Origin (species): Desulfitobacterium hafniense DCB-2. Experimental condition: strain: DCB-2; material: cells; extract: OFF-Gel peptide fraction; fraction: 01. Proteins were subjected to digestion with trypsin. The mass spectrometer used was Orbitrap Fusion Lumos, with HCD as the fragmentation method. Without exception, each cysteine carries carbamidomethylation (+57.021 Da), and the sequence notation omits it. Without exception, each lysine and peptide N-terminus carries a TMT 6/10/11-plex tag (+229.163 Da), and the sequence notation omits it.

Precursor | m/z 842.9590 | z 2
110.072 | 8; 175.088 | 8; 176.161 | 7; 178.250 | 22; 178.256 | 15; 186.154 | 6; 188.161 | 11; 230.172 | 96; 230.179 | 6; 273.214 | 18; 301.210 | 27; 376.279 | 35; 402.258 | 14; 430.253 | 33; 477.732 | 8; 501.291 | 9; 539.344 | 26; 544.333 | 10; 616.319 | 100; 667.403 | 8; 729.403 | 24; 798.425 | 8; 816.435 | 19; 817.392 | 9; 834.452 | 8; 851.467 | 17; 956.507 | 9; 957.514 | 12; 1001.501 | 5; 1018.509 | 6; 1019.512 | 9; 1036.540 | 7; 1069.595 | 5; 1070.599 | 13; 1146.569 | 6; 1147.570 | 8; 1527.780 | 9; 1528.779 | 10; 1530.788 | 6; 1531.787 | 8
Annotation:
376.279 → y1 +K
539.344 → y2 +Y
667.403 → y3 +Q
956.507 → y5 +SW[Oxidation]
1069.595 → y6 +I
301.210 → b1 +A
430.253 → b2 +E
501.291 → b3 +A
616.319 → b4 +D
729.403 → b5 +I
816.435 → b6 +S
1018.509 → b7 +W[Oxidation]
1146.569 → b8 +Q
851.467 → y4-H2O
798.425 → b6-H2O
273.214 → a1
402.258 → a2
834.452 → parent-NH3²⁺
230.172 → tag ion
1147.570 → b8+i
Leading candidate: AEADISW[Oxidation]QYK - good, 90%
Mods: oxidation on W7 | Formula: C71[13C]8H119N15[15N]2O23 | Calculated mass: 1683.8874 Da | Intensity explained: 71% | Bond coverage: 9 of 9 | From protein: Rhodanese domain protein (Dhaf_3866, B8FS94) | Species: Desulfitobacterium hafniense | Observed mass: 1683.903 Da | Order not shown by the fragments: none